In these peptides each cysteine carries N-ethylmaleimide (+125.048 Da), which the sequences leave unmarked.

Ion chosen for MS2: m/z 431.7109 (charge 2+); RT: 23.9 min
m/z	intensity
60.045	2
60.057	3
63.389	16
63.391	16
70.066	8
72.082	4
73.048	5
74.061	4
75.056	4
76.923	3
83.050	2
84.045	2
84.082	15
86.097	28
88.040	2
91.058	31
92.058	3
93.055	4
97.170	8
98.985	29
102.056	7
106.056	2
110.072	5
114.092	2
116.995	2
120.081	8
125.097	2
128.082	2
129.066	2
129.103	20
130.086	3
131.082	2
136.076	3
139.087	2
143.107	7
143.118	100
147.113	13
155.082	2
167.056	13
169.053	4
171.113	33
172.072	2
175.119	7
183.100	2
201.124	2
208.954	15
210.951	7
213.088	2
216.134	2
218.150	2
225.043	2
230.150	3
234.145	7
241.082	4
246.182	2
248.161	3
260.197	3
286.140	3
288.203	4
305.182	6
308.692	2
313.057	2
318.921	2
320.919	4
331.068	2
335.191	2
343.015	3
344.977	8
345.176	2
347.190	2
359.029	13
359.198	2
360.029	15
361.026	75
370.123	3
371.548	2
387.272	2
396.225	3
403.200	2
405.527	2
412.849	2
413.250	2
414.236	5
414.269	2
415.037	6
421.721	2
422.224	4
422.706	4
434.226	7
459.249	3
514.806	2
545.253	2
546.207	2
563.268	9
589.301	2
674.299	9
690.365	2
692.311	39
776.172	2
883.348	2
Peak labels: 60.045 imm S, 84.045 imm E-18, 84.082 imm K-17, 86.097 imm L/I, 102.056 imm E, 129.103 y1-18, 130.086 y1-17, 143.118 a2, 147.113 y1, 171.113 b2, 216.134 y2-18, 234.145 y2, 305.182 y3, 403.200 y7^2, 422.706 precursor-18^2, 434.226 y4, 545.253 y5-18, 563.268 y5, 674.299 y6-18, 692.311 y6
Candidate: GIEEEASK - confident
PTMs: none; Calculated monoisotopic mass: 861.4080 Da; Intensity explained: 41%; Source protein: Large ribosomal subunit protein eL24 (RpL24, Q9VJY6); Location: 62-69; Organism: Drosophila melanogaster; Precursor neutral mass: 861.407 Da; Residues whose order the peaks leave open: none

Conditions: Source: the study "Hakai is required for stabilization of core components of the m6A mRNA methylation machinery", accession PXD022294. Origin (species): Drosophila melanogaster. The sample: strain: S2R+; material: cells; genotype: control knockdown (lacZ dsRNA). Digested with trypsin. The instrument in this experiment was Q Exactive Plus; ions were fragmented by HCD.